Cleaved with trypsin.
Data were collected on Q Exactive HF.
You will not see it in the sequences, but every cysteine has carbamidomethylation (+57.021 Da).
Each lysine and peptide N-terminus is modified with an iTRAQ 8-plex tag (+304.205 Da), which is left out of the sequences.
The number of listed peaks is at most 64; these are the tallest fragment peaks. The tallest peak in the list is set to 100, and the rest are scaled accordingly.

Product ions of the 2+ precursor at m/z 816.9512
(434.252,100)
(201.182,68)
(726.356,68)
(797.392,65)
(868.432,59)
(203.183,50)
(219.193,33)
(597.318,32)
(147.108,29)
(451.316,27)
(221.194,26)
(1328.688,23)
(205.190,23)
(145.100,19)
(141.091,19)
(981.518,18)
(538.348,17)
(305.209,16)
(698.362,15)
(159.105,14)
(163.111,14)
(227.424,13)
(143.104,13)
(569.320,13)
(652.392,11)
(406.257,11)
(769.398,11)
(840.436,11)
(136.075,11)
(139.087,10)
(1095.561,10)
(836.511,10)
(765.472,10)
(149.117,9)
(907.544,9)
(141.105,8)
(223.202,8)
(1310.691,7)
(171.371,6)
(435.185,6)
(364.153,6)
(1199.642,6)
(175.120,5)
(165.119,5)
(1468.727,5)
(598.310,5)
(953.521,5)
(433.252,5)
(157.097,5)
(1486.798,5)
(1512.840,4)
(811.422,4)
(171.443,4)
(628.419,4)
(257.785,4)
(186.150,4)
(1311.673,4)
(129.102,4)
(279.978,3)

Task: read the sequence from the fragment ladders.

The precursor has m/z 816.9512 and charge 2+, which gives a neutral mass of 1631.888 Da.

y series, read from the C-terminus, beginning at water plus a proton (19.018):
y1 451.316: +432.298 = K(+304.21)
y2 538.348: +87.032 = S
y3 652.392: +114.044 = N
y4 765.472: +113.080 = L/I
y5 836.511: +71.039 = A
y6 907.544: +71.033 = A
y8 1199.642: +292.098 = a gap, perhaps E + Y
Between the last y ion and the whole peptide (MH+): 433.25 = E with the terminal +304.21

b ladder from the N-terminus, baseline proton = 1.007:
b1 434.252: +433.245 = E with the terminal +304.21
b2 597.318: +163.066 = Y
b3 726.356: +129.038 = E
b4 797.392: +71.036 = A
b5 868.432: +71.040 = A
b6 981.518: +113.086 = L/I
b7 1095.561: +114.043 = N
How far from the last b ion to MH+ minus water? 519.32 = a gap, perhaps K(+304.21) + S

The match is the peptide EYEAALNSK. Its calculated mass is 1631.898 Da. Note that the steps do not separate L from I.

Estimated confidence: 99%
Fragment ions: [(136.08, "Imm-Y"), (305.21, "tag ion"), (406.26, "a1"), (434.25, "b1"), (435.19, "internal-YEAA"), (451.32, "y1"), (538.35, "y2"), (569.32, "a2"), (597.32, "b2"), (652.39, "y3"), (698.36, "a3"), (726.36, "b3"), (765.47, "y4"), (769.40, "a4"), (797.39, "b4"), (836.51, "y5"), (840.44, "a5"), (868.43, "b5"), (907.54, "y6"), (953.52, "a6"), (981.52, "b6"), (1095.56, "b7"), (1199.64, "y8")]